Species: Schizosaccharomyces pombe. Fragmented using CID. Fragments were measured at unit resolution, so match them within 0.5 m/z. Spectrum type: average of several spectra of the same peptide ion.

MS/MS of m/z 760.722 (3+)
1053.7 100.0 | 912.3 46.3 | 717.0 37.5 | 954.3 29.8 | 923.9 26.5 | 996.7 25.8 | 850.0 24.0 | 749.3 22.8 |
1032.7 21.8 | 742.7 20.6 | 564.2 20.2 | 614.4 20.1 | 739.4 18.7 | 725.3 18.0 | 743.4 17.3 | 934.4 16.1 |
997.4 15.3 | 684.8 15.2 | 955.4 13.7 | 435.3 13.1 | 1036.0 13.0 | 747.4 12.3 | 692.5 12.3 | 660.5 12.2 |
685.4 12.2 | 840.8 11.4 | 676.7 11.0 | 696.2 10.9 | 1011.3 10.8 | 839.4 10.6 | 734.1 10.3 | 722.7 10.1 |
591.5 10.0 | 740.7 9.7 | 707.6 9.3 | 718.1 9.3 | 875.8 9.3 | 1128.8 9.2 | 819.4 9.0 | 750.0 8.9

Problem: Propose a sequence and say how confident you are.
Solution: SEAGGQILGVSEVVDFQEFIR
Estimated confidence: firm

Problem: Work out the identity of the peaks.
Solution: 435.3: y3; 564.2: y4; 692.5: y5; 839.4: y6; 954.3: y7; 684.8: y11++; 819.4: y14++; 875.8: y15++; 1032.7: y19++; 912.3: b10; 614.4: b13++; 923.9: b18++; 739.4: b8-NH3; 850.0: b17-H2O++; 997.4: y18++ or b19++; 1053.7: b20++ or y8; 955.4: y7 isotope

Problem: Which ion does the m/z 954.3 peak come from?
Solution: At m/z 954.3: y7, corresponding to the last 7 residues (DFQEFIR), charge 1+.

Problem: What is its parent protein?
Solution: Nucleoporin nup186 (nup186, P78847), residues 189 to 209.

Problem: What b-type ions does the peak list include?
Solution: b10, b13 and b18.